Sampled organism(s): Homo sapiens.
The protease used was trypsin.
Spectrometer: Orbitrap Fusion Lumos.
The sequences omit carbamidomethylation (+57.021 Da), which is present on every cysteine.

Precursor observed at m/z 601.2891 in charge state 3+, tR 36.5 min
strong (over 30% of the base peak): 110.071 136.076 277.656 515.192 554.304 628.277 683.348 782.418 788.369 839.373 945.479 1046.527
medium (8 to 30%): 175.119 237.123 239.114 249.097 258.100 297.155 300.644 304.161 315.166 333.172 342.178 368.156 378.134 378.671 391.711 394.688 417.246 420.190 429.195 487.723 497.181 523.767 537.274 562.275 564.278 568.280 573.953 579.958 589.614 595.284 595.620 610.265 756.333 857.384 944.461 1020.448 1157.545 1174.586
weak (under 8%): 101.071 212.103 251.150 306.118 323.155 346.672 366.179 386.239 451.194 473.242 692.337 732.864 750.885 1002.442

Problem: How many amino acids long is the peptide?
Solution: Number of residues: 14.

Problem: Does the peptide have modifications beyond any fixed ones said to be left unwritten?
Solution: Yes, the peptide is modified: oxidation on M4.

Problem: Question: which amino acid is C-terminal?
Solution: R, arginine.

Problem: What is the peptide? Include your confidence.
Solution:
#1 HTEM[Oxidation]IQTYVEHIER [99%]

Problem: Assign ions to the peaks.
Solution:
imm Q: 101.071
imm H: 110.071
imm Y: 136.076
y1+: 175.119
b2+: 239.114
b4-H2O++: 249.097
HI internal: 251.150
b4++: 258.100
y4++: 277.656
y2+: 304.161
y5-H2O++: 333.172
y5++: 342.178
VEH internal: 366.179
b3+: 368.156
TEM[Oxidation] internal: 378.134
b6++: 378.671
y6++: 391.711
y3+: 417.246
b7-H2O++: 420.190
b7++: 429.195
b4-CH4SO+: 451.194
y7++: 473.242
b4-H2O+: 497.181
b4+: 515.192
y8++: 523.767
y4-NH3+: 537.274
y4+: 554.304
b5-CH4SO+: 564.278
prec-CH4SO+++: 579.958
prec-H2O+++: 595.284
prec-NH3+++: 595.620
b5-H2O+: 610.265
b5+: 628.277
y5+: 683.348
b6-CH4SO+: 692.337
b6+: 756.333
y6+: 782.418
b7-H2O+: 839.373
b7+: 857.384
y7+: 945.479
b8-H2O+: 1002.442
b8+: 1020.448
y8+: 1046.527
y9+: 1174.586

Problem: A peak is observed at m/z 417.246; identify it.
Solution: m/z 417.246 represents y3+, namely the last 3 residues (IER), charge 1+.